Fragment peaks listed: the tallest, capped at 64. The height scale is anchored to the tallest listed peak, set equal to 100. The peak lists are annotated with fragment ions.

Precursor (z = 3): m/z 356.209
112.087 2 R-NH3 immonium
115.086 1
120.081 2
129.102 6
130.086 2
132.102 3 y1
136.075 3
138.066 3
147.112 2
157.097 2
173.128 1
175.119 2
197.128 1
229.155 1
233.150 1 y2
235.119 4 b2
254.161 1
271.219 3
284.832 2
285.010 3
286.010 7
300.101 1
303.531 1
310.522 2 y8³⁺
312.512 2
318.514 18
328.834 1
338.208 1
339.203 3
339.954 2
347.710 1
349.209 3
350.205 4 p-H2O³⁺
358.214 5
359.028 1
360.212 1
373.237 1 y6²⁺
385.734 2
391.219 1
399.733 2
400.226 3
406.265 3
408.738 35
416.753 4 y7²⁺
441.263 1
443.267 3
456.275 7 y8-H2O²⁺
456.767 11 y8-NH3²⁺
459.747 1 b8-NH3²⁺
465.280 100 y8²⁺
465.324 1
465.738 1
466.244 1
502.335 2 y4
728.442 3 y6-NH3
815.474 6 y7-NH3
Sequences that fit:
1) HPSSRLRTL (confidence 99%)
Theoretical neutral mass: 1065.6043 Da; Matched intensity: 53%; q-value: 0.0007; Protein match: Ribonuclease inhibitor (RNH1, P13489); Position in protein: 253-261; Order not shown by the fragments: S4-R5, L6-R7

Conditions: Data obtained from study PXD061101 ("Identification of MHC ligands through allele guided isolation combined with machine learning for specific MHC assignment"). Sample species: Homo sapiens. Take into account that no protease digestion was applied to these peptides. The mass spectrometer used was Q Exactive, with HCD as the fragmentation method.